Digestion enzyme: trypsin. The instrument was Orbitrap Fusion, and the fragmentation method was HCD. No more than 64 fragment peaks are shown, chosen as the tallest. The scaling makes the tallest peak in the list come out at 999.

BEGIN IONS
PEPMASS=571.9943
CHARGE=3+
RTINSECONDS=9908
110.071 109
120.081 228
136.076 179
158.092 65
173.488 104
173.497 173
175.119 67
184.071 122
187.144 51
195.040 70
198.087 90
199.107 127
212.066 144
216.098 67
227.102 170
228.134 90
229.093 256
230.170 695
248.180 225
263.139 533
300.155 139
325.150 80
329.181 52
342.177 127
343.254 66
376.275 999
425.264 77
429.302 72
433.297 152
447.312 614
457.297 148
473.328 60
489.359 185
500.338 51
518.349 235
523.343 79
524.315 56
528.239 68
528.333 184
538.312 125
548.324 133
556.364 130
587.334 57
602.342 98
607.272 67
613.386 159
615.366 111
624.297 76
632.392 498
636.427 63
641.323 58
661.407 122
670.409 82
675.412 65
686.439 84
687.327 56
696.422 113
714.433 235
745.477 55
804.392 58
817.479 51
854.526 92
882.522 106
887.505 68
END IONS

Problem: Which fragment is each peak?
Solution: 376.275 -> y1 +K(tmt) | 447.312 -> y2 +A | 518.349 -> y3 +A | 632.392 -> y4 +N | 745.477 -> y5 +L | 229.093 -> b2 +NN | 342.177 -> b3 +L | 528.239 -> b5 +GE | 641.323 -> b6 +L | 429.302 -> y2-H2O | 500.338 -> y3-H2O | 615.366 -> y4-NH3 | 212.066 -> b2-NH3 | 325.150 -> b3-NH3 | 624.297 -> b6-NH3 | 300.155 -> int(LGE) | 329.181 -> int(INT) | 230.170 -> cleaved tag

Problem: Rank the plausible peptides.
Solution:
1. NNLGELINTLNAAK(tmt) (prob. 99%)